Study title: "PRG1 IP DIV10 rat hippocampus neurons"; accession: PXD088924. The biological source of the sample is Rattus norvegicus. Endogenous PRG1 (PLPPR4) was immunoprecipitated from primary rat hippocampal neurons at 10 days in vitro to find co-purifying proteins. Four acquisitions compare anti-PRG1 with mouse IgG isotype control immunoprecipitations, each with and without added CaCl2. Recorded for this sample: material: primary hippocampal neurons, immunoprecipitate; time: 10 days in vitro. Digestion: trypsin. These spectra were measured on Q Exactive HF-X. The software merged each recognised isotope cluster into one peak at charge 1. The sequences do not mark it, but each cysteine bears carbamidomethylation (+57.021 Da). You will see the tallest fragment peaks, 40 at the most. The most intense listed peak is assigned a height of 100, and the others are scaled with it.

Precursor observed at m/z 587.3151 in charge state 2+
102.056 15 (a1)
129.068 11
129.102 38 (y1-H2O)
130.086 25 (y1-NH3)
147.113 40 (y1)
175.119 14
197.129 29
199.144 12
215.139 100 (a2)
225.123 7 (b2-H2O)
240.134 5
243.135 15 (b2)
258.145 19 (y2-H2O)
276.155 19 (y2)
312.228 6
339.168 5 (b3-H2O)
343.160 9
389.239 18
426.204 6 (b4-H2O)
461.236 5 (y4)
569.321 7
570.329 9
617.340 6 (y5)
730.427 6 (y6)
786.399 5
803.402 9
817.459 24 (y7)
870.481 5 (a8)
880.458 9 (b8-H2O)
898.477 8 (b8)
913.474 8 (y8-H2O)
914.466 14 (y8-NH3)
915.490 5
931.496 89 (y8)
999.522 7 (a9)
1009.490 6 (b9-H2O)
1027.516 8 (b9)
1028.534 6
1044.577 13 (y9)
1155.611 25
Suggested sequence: EINSLRGQEK (99%)
Modified residues: none | Precursor error: +0.6 ppm | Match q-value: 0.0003 | Precursor neutral mass: 1172.616 Da | Residues the ladder does not order: G7-Q8